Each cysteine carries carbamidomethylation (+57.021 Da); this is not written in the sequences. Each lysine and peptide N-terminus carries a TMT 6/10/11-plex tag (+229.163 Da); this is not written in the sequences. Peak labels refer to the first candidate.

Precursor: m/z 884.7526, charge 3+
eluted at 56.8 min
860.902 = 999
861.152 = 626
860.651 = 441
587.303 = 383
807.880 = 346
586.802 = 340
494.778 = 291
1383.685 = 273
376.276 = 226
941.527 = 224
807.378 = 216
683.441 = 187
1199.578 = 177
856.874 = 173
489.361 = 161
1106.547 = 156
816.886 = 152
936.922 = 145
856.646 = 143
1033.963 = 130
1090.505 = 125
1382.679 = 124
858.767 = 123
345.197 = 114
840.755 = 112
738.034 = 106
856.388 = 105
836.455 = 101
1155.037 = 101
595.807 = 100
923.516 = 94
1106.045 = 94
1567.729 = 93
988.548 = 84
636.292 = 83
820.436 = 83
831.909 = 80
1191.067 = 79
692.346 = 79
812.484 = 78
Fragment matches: 345.20: b(1) | 376.28: y(1) | 489.36: y(2) | 494.78: b(5)++ | 586.80: b(7)-H3PO4++ | 587.30: b(7)-H3PO4++ 13C | 683.44: y(4) | 807.38: b(10)-H3PO4++ | 807.88: b(10)-H3PO4++ 13C | 812.48: y(5) | 923.52: y(6)-H2O | 941.53: y(6) | 988.55: b(5) | 1382.68: y(9)
What it could be:
1. DNGKDS(ph)DYYDEEGHIK [0.99]
Chemical formula: C103[13C]12H174N24[15N]3O42P
Calculated mass: 2651.2361 Da
Mass error: -0.0 ppm
Intensity explained: 37%
Protein's organism: Plasmodium falciparum
Measured neutral mass: 2651.236 Da

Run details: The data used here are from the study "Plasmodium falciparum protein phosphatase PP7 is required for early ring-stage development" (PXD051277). Origin (species): Plasmodium falciparum 3D7. Conditions of this sample: strain: 3D7 DiCre PP7-HA:loxP; material: schizonts (saponin-lysed parasite pellet); medium: RPMI 1640 with Albumax II in human erythrocytes; extract: SMOAC phosphopeptide enrichment, basic reversed-phase fractionation; tmt channels: vehicle (DMSO) vs rapamycin-induced PP7 disruption, 5 each; fraction: fraction 4. The sample was digested using trypsin. Acquisition: CID on Orbitrap Eclipse.